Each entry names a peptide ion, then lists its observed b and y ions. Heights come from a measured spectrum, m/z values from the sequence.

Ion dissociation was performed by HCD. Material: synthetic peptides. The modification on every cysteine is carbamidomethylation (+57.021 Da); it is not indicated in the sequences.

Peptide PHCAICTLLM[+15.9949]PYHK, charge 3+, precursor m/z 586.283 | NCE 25
147.113	12	y_1+
235.119	35	b_2+
272.648	4	y_4++
284.172	13	y_2+
346.165	10	y_5++
370.154	15	b_6++
395.150	4	b_3+
402.707	27	y_6++
420.678	32	b_7++
447.235	3	y_3+
459.249	13	y_7++
466.187	20	b_4+
477.220	28	b_8++
509.773	3	y_8++
533.762	13	b_9++
544.288	95	y_4+
579.271	41	b_5+
589.788	9	y_9++
607.280	10	b_10++
691.323	69	y_5+
739.301	15	b_6+
761.864	28	y_12++
804.407	100	y_6+
805.867	10	b_13++
830.394	13	y_13++
840.349	49	b_7+
917.491	26	y_7+
953.433	35	b_8+
1018.539	24	y_8+
1066.517	9	b_9+
1178.570	10	y_9+

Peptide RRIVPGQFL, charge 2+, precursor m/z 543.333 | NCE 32
132.102	19	y_1+
263.185	8	b_4++
279.170	58	y_2+
311.711	8	b_5++
313.210	6	b_2+
340.222	20	b_6++
404.251	100	b_7++
426.294	7	b_3+
477.785	50	b_8++
525.362	22	b_4+
561.303	49	y_5+
660.372	11	y_6+
679.436	8	b_6+
807.495	30	b_7+
929.557	8	y_8+

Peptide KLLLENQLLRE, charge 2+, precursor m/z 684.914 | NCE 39
148.060	3	y_1+
242.186	17	b_2+
304.162	15	y_2+
355.270	18	b_3+
417.246	12	y_3+
468.354	6	b_4+
530.330	12	y_4+
597.397	3	b_5+
611.388	2	b_10++
658.388	12	y_5+
772.431	62	y_6+
839.499	3	b_7+
901.474	72	y_7+
952.583	3	b_8+
1014.558	82	y_8+
1127.642	100	y_9+
1240.726	46	y_10+

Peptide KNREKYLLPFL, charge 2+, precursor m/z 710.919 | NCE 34
132.102	4	y_1+
279.170	41	y_2+
376.223	78	y_3+
399.246	4	b_3+
410.227	3	b_6++
466.769	13	b_7++
489.307	7	y_4+
523.311	30	b_8++
528.289	4	b_4+
571.838	19	b_9++
645.372	13	b_10++
656.384	7	b_5+
819.447	10	b_6+
932.531	35	b_7+
1045.615	100	b_8+

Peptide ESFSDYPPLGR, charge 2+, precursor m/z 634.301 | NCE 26
175.119	2	y_1+
217.082	5	b_2+
232.140	7	y_2+
270.169	3	y_5++
364.150	2	b_3+
442.277	15	y_4+
451.182	2	b_4+
526.264	5	y_9++
539.330	100	y_5+
566.209	5	b_5+
702.393	29	y_6+
729.273	4	b_6+
817.420	21	y_7+
904.452	29	y_8+
1051.521	8	y_9+

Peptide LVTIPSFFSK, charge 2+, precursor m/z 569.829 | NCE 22
213.160	57	b_2+
234.145	2	y_2+
314.207	25	b_3+
356.687	5	y_6++
381.213	2	y_3+
427.292	10	b_4+
463.753	2	y_8++
513.287	2	y_9++
528.282	1	y_4+
615.314	2	y_5+
712.366	100	y_6+
825.451	10	y_7+
926.498	93	y_8+
1025.567	3	y_9+

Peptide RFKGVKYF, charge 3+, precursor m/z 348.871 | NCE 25
166.086	100	y_1+
216.640	4	b_3++
245.150	16	b_4++
278.660	4	y_4++
304.177	89	b_2+
307.171	6	y_5++
329.150	19	y_2+
358.732	85	b_6++
432.272	58	b_3+
440.264	83	b_7++
457.245	52	y_3+
489.293	10	b_4+
556.313	10	y_4+
588.362	34	b_5+
613.334	37	y_5+
716.457	14	b_6+